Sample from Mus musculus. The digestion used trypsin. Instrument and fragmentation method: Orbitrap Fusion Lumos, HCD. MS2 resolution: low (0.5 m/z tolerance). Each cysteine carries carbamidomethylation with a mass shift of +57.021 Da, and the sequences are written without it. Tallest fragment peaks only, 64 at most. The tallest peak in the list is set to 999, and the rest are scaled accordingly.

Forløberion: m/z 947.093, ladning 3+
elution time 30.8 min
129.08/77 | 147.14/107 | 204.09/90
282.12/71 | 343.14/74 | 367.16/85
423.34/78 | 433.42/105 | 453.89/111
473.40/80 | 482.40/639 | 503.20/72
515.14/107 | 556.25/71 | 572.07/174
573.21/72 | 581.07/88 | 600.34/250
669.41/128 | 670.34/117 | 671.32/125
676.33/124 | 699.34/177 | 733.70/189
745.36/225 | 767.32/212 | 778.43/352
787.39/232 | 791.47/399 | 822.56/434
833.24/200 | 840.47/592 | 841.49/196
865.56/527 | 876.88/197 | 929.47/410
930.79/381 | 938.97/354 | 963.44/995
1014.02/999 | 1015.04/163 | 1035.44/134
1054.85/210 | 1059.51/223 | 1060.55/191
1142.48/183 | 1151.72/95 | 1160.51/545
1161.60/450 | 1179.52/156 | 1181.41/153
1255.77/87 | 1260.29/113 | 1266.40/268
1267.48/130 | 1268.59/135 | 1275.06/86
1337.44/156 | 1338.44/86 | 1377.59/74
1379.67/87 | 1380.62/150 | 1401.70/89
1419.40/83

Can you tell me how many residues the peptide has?
A total of 28 residues.

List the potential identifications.
KDAEAGGSQSQTPGSTASSEPVS(+79.97)PVQEK
Probability: 98%

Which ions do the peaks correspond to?
147.14 is y1 +K, 503.20 is y4 +VQE, 600.34 is y5 +P, 767.32 is y6 +S(+79.97), 963.44 is y8 +PV, 482.40 is y8²⁺, 1179.52 is y10 +SE, 840.47 is y16²⁺, 515.14 is b5, 1059.51 is b11, 1160.51 is b12 +T, 1401.70 is b15 +PGS, 787.39 is b17²⁺ +TA, 938.97 is b20²⁺ +SSE, 129.08 is y1-H2O, 433.42 is y8-H3PO4²⁺, 699.34 is b8-NH3, 1142.48 is b12-H2O, 778.43 is b17-H2O²⁺, 669.41 is y6-H3PO4 or y12²⁺, 865.56 is y8-H3PO4 or b19-H2O²⁺, 1161.60 is b12 iso1

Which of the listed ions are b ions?
b5, b11, b12, b15, b17 and b20.

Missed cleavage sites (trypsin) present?
1; cleavage was missed after K1.

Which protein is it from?
Rho GTPase-activating protein 32 (Arhgap32, Q811P8), residues 834 to 861.

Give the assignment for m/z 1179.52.
The m/z 1179.52 peak is y10, meaning the last 10 residues (SEPVSPVQEK), charge 1+.